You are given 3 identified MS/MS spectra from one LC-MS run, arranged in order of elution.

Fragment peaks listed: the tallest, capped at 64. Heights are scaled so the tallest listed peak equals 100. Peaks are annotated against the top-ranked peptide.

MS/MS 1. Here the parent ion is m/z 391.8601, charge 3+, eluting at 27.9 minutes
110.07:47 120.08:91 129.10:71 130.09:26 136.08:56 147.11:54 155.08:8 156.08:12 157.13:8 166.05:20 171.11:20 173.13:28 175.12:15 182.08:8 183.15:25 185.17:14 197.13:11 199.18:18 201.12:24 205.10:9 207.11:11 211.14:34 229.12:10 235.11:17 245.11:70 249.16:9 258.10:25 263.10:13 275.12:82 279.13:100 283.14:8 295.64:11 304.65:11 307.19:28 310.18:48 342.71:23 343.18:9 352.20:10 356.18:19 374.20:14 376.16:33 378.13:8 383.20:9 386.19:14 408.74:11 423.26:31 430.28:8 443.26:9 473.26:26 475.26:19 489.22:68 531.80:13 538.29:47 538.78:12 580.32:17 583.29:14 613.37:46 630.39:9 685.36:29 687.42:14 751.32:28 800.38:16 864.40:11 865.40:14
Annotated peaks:
m/z 147.11: y1
m/z 310.18: y2
m/z 423.26: y3
m/z 538.29: y4
m/z 685.36: y5
m/z 343.18: y5^2
m/z 800.38: y6
m/z 275.12: b2
m/z 374.20: b3
m/z 489.22: b4
m/z 245.11: b4^2
m/z 751.32: b6
m/z 376.16: b6^2
m/z 864.40: b7
m/z 129.10: y1-H2O
m/z 130.09: y1-NH3
m/z 356.18: b3-H2O
m/z 201.12: int. DL-CO
m/z 229.12: int. DL
m/z 235.11: int. DF-CO
m/z 263.10: int. DF
m/z 378.13: int. DFD
m/z 110.07: Imm-H
m/z 120.08: Imm-F
m/z 136.08: Imm-Y
ID: HHVDFDLYK [confident, 99%]

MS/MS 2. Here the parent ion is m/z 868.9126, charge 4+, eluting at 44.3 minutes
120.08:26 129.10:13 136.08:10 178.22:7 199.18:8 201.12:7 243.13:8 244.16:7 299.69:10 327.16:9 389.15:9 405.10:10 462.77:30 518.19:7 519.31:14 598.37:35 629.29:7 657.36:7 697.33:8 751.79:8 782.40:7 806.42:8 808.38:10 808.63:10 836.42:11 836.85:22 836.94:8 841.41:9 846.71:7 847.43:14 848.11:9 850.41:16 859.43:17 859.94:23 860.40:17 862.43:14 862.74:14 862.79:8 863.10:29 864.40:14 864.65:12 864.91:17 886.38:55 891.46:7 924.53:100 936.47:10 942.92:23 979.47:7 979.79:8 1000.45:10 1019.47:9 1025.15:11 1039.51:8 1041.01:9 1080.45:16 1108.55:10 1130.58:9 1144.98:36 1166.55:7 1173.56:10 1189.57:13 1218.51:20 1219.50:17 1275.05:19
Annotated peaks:
m/z 598.37: y5
m/z 299.69: y5^2
m/z 924.53: y8
m/z 462.77: y8^2
m/z 519.31: y9^2
m/z 657.36: y11^2
m/z 936.47: y16^2
m/z 1189.57: y20^2
m/z 979.47: y24^3
m/z 1025.15: y25^3
m/z 751.79: b12^2
m/z 836.85: b14^2
m/z 886.38: b15^2
m/z 942.92: b16^2
m/z 1080.45: b18^2
m/z 1144.98: b19^2
m/z 1218.51: b20^2
m/z 1275.05: b21^2
m/z 129.10: y1-H2O
m/z 864.40: p-H2O^4
m/z 864.65: p-NH3^4
m/z 327.16: int. PTQ
m/z 389.15: int. LC[Carbamidomethyl]D
m/z 405.10: int. C[Carbamidomethyl]DE
m/z 518.19: int. LC[Carbamidomethyl]DE
m/z 120.08: Imm-F
m/z 136.08: Imm-Y
m/z 864.91: p-NH3^4+i
ID: GWGVHNC[Carbamidomethyl]FHYEDVAVLC[Carbamidomethyl]DEFLPTQPPTRK [fairly confident, 90%]

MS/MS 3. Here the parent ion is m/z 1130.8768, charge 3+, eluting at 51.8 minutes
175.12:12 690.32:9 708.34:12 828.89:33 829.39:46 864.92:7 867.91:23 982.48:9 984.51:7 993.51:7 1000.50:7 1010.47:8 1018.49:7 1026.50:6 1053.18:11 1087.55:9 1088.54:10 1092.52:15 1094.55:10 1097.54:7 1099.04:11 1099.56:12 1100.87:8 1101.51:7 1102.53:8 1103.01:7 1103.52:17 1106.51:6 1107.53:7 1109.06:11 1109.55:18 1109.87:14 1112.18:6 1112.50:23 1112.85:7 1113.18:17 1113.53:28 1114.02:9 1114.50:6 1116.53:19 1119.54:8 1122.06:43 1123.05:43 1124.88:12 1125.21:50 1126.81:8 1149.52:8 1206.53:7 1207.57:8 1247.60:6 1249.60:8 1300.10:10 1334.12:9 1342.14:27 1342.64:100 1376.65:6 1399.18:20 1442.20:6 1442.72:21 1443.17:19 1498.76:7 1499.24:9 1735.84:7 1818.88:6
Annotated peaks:
m/z 175.12: y1
m/z 828.89: y14^2
m/z 1342.14: y23^2
m/z 1442.20: y25^2
m/z 1498.76: y26^2
m/z 708.34: b6
m/z 1092.52: b10
m/z 1207.57: b11
m/z 867.91: b15^2
m/z 1101.51: b19^2
m/z 690.32: b6-H2O
m/z 1124.88: p-H2O^3
m/z 1125.21: p-NH3^3
m/z 829.39: y14^2+i
m/z 1442.72: y25^2+i
ID: FSC[Carbamidomethyl]LSLPSSLDYRHAPPC[Carbamidomethyl]LANFYIFSGDR [fairly confident, 90%]

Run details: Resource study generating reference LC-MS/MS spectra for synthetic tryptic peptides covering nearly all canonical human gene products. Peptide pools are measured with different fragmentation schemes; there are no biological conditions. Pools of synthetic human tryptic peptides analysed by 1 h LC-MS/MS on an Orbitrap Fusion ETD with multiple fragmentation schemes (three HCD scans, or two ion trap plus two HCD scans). Sample conditions: run type: standard. Dissociation method: HCD. The sample consists of synthetic peptides.